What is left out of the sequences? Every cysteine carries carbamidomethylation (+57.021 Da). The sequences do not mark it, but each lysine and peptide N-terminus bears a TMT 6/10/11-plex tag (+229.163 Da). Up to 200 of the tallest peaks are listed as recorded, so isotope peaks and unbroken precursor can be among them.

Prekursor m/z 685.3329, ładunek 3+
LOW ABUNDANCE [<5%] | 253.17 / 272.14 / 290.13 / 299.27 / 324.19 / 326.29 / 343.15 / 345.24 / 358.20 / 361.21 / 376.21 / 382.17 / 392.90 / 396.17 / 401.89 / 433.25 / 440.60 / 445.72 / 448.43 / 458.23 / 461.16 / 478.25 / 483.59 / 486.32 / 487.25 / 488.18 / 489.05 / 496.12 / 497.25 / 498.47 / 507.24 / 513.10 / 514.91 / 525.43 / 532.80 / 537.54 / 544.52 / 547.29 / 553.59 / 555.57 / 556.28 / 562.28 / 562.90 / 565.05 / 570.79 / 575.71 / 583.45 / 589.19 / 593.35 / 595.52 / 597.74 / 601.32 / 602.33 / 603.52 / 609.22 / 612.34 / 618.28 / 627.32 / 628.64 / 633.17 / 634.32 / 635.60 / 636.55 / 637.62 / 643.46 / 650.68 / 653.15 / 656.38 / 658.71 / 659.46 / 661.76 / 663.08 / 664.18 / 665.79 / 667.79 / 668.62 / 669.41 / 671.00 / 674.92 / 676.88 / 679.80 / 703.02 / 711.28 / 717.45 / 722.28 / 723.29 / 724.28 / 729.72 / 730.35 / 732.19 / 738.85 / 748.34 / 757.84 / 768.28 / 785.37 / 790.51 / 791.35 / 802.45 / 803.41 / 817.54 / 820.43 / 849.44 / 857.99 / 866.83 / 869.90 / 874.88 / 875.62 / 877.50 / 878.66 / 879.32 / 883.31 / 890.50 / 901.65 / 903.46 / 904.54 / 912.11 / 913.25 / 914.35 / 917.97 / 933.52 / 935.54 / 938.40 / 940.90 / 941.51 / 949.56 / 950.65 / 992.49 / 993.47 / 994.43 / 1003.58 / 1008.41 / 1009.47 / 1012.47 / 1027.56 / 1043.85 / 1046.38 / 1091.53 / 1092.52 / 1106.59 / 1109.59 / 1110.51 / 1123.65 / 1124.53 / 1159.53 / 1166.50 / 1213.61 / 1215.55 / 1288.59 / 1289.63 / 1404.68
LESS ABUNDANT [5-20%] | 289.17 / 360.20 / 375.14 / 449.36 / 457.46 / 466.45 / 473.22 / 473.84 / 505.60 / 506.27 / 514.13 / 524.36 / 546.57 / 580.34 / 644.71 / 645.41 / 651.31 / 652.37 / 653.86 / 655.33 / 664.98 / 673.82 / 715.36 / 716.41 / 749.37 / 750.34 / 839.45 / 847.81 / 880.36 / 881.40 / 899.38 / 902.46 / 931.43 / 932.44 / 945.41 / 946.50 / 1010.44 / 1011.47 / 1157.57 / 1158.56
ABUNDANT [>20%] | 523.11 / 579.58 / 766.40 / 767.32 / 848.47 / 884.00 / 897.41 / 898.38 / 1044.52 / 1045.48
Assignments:
272.14: y2-17
289.17: y2
358.20: b1
360.20: y3
361.21: y3 M+1
449.36: y7^2
466.45: b7^2
487.25: b2
523.11: b8^2 or y4
562.28: y9^2
579.58: b9^2
601.32: b4
602.33: b4 M+1
634.32: y5-17
644.71: b10^2
651.31: y5
715.36: b5
748.34: y6-18
749.37: y6-17
750.34: y6-17 M+1
766.40: y6 or b12^2
802.45: b6
880.36: y7-17
881.40: y7-17 M+1
897.41: y7
931.43: b7
1010.44: y8
1044.52: b8
1123.65: y9
1157.57: b9
ID: QEGGNSELIMDQYANR - 99%
PTMs: only the fixed ones | Molecular formula: C82[13C]4H137N24[15N]O31S | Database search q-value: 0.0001 | Protein match: A-kinase anchor protein 11 (AKAP11, Q9UKA4) | Location: 1355-1370 | Organism: Homo sapiens | Order taken from the database: Q12-Y13, N15-R16

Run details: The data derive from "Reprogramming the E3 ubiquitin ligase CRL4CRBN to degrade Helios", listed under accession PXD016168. Biological source: Homo sapiens. Recorded for this sample: run type: fraction series; strain: Jurkat; material: cells; health: T-cell acute lymphoblastic leukemia cell line; time: 4 hours; tmt channels: vehicle (DMSO) x3, ALV1 1 µM, ALV2 1 µM; fraction: 6. The protease used was trypsin. Instrument: Orbitrap Fusion Lumos (fragmentation by CID). MS2 resolution: low (0.5 m/z tolerance).